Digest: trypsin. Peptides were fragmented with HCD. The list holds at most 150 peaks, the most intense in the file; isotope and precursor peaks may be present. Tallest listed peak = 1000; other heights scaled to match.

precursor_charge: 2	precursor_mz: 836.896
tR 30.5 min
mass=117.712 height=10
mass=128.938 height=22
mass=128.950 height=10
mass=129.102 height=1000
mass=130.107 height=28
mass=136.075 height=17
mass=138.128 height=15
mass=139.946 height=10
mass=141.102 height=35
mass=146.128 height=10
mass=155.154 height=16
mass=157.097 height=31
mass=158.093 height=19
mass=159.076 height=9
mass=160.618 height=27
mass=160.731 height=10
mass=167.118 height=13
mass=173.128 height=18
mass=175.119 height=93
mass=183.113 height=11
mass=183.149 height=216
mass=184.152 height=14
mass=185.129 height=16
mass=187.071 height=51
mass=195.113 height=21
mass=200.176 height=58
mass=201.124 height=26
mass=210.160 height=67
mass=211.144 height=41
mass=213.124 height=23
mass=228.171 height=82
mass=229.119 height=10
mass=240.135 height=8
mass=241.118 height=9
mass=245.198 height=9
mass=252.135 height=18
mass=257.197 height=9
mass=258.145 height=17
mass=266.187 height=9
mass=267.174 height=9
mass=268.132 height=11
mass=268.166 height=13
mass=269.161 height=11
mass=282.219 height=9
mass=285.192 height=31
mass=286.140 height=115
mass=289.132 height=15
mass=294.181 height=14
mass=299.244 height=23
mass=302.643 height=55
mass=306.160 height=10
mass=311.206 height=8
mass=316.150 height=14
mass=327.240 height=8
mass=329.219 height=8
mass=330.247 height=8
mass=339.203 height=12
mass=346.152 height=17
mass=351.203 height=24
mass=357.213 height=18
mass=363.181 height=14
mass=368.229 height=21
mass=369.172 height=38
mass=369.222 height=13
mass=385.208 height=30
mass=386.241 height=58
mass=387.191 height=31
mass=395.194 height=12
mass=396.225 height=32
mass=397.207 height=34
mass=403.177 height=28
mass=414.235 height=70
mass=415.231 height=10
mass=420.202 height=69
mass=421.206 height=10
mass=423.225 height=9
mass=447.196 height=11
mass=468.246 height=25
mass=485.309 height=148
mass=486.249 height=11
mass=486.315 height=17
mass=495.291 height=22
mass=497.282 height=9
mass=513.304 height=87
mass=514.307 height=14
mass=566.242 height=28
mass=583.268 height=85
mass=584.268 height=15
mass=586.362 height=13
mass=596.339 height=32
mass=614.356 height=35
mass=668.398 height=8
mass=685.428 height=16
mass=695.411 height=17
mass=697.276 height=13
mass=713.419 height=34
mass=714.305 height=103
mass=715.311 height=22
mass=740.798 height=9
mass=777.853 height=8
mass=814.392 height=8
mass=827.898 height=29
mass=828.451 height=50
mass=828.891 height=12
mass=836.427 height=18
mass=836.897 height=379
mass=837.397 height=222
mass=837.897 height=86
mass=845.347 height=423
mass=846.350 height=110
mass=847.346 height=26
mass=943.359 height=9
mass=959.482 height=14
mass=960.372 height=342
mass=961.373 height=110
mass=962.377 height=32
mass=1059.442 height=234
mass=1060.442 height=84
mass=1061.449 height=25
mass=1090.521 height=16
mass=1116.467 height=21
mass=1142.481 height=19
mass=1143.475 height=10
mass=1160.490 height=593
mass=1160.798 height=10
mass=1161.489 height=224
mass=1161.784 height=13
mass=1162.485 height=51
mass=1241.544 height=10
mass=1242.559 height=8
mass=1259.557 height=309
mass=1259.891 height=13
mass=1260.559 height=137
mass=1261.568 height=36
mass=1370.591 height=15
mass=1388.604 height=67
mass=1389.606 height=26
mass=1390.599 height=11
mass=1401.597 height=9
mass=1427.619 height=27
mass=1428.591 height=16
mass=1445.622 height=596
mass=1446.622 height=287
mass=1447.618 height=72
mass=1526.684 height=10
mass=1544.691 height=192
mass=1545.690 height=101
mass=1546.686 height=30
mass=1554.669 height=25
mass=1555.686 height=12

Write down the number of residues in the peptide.
Residue count: 15.

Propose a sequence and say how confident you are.
KVGEVTVDMMYGGMR, probability 99%

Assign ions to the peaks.
int(VG-CO) (129.102), int(VG-CO) 13C (130.107), Y immonium (136.075), int(VG) (157.097), y1-NH3 (158.093), int(GE-CO) (159.076), int(VT-CO) (173.128), y1 (175.119), int(VT-H2O) (183.113), int(GE) (187.071), a2 (200.176), int(VT) (201.124), b2-H2O (210.160), b2-NH3 (211.144), b2 (228.171), int(EV) (229.119), a3 (257.197), b3-NH3 (268.166), b3 (285.192), int(VGE) (286.140), y2-NH3 (289.132), y2 (306.160), int(TVD) (316.150), y3-NH3 (346.152), b7 2+ (357.213), y3 (363.181), int(VGEV) (385.208), a4 (386.241), int(GEVT) (387.191), b4-H2O (396.225), b4-NH3 (397.207), y4-NH3 (403.177), b4 (414.235), y4 (420.202), y4 13C (421.206), a5 (485.309), a5 13C (486.315), b5-H2O (495.291), b5 (513.304), b5 13C (514.307), y5-NH3 (566.242), y5 (583.268), y5 13C (584.268), b6-H2O (596.339), b6 (614.356), a7 (685.428), b7-H2O (695.411), y6-NH3 (697.276), b7 (713.419), y6 (714.305), y6 13C (715.311), precursor-H2O 2+ (827.898), b8 (828.451), precursor 2+ (836.897), precursor 2+ 13C (837.397), precursor 2+ 13C2 (837.897), y7 (845.347), y7 13C (846.350), y7 13C2 (847.346), b9 (959.482), y8 (960.372), y8 13C (961.373), y8 13C2 (962.377), y9 (1059.442), y9 13C (1060.442), y9 13C2 (1061.449), b10 (1090.521), y10-H2O (1142.481), y10-H2O 13C (1143.475), y10 (1160.490), y10 13C (1161.489), y10 13C2 (1162.485), y11-H2O (1241.544), y11 (1259.557), y11 13C (1260.559), y11 13C2 (1261.568), y12-H2O (1370.591), y12 (1388.604), y12 13C (1389.606), y12 13C2 (1390.599), y13-H2O (1427.619), y13-NH3 (1428.591), y13 (1445.622), y13 13C (1446.622), y13 13C2 (1447.618), y14-H2O (1526.684), y14 (1544.691), y14 13C (1545.690), y14 13C2 (1546.686)